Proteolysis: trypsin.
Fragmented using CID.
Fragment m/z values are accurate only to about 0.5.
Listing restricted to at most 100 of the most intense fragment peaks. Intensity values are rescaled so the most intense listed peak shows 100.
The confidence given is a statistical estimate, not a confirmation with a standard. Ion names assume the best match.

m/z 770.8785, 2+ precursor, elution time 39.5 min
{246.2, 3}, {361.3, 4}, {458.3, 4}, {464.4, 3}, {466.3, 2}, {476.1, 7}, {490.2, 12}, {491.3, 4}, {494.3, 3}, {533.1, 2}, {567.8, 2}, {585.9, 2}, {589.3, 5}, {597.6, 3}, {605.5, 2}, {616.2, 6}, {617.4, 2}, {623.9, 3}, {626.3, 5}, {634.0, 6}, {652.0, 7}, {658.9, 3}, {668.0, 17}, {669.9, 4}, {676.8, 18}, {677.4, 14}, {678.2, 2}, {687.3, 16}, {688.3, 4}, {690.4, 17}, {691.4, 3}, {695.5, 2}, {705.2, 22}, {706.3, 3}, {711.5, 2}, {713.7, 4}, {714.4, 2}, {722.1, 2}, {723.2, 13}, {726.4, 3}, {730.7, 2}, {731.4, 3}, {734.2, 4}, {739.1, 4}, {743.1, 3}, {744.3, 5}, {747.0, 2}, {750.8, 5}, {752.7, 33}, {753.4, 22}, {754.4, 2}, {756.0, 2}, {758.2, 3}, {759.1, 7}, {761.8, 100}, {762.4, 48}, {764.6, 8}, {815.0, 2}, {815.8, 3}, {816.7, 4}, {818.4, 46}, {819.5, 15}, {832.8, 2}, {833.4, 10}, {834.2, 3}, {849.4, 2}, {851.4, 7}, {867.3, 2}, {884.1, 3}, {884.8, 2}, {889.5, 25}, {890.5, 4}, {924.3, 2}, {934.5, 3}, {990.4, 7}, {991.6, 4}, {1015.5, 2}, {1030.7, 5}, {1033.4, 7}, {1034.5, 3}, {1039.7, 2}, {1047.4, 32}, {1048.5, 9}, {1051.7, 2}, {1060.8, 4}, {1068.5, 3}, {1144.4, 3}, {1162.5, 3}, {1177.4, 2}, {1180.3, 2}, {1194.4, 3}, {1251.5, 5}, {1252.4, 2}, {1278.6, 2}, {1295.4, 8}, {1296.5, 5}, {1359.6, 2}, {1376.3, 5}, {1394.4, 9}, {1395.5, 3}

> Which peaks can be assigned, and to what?
m/z 246.2: y2
m/z 361.3: y3
m/z 476.1: b5-H2O
m/z 490.2: y4
m/z 491.3: y4+i
m/z 494.3: b5
m/z 533.1: b6-H2O
m/z 589.3: y5
m/z 668.0: y14-H2O²⁺
m/z 676.8: y14²⁺
m/z 690.4: y6
m/z 691.4: y6+i
m/z 705.2: b8-H2O
m/z 706.3: b8-H2O+i
m/z 723.2: b8
m/z 744.3: y7-NH3
m/z 761.8: precursor-H2O²⁺
m/z 818.4: y8
m/z 819.5: y8+i
m/z 833.4: b10-H2O
m/z 834.2: b10-H2O+i
m/z 851.4: b10
m/z 889.5: y9
m/z 890.5: y9+i
m/z 934.5: b11-H2O
m/z 990.4: y10
m/z 991.6: y10+i
m/z 1033.4: b12-H2O
m/z 1034.5: b12-H2O+i
m/z 1047.4: y11
m/z 1048.5: y11+i
m/z 1162.5: b13-H2O
m/z 1180.3: b13
m/z 1251.5: y13
m/z 1252.4: y13+i
m/z 1295.4: b14
m/z 1296.5: b14+i
m/z 1394.4: b15
m/z 1395.5: b15+i

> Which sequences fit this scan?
{"TSTGFGTAGATVEDVK": 0.99}

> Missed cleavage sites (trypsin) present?
Missed sites: 0.